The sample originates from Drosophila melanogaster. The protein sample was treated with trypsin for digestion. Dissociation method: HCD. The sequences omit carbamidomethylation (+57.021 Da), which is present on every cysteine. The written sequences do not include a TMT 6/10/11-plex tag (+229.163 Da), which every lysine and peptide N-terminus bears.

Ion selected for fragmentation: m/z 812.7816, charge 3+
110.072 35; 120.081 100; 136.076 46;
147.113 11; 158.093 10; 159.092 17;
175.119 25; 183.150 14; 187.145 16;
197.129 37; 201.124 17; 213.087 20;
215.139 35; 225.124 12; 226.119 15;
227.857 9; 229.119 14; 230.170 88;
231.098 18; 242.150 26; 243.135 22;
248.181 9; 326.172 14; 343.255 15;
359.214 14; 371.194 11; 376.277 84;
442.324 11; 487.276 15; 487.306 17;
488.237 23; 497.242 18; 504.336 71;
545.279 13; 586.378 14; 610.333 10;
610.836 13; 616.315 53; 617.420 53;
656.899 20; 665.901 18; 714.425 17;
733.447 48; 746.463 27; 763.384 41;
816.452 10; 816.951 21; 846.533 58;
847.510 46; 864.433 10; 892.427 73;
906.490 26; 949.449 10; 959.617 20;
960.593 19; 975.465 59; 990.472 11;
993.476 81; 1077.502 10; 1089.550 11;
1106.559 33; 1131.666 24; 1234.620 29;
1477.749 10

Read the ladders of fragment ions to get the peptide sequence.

The precursor, m/z 812.7816 with charge state 3+, has neutral mass 2435.323 Da.

y ions, from the C-terminus, starting at water plus a proton (19.018):
y1 376.277: +357.259 = K(+229.16)
y2 504.336: +128.059 = Q
y3 617.420: +113.084 = L/I
y4 746.463: +129.043 = E
y5 847.510: +101.047 = T
y6 960.593: +113.083 = L/I
From the last y ion to the whole peptide (MH+): 1475.74 = an unread stretch

b ladder as read from the N-terminus, with a proton (1.007) as the base:
b1 359.214: +358.207 = E with the terminal +229.16
b2 487.276: +128.062 = Q
b3 616.315: +129.039 = E
b4 763.384: +147.069 = F
b5 892.427: +129.043 = E
b6 993.476: +101.049 = T
b7 1106.559: +113.083 = L/I
b8 1234.620: +128.061 = Q

Across the two ladders, b 1234.620 to the complement of y 960.593: 242.12 = a gap that could be E + L/I

Combined: EQEFETLQ<242.12>LTELQK. These steps give only the mass of each gap. I and L are not distinguished.

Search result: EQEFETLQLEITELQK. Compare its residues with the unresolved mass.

- LE: calculated 242.127, observed 242.12
The whole peptide comes to 2435.320 Da, against 2435.323 measured.

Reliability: near certain, 99%
Assignments: 120.081 [Imm-F]; 187.145 [int. TL-CO]; 197.129 [int. TL-H2O]; 213.087 [int. ET-H2O]; 215.139 [int. TL]; 225.124 [int. LE-H2O]; 230.170 [whole tag]; 231.098 [int. ET]; 242.150 [int. LQ]; 243.135 [int. LE]; 359.214 [b1]; 371.194 [int. QLE]; 376.277 [y1]; 487.276 [b2]; 487.306 [y2-NH3]; 504.336 [y2]; 616.315 [b3]; 617.420 [y3]; 746.463 [y4]; 763.384 [b4]; 847.510 [y5]; 864.433 [a5]; 892.427 [b5]; 960.593 [y6]; 975.465 [b6-H2O]; 993.476 [b6]; 1106.559 [b7]; 1234.620 [b8]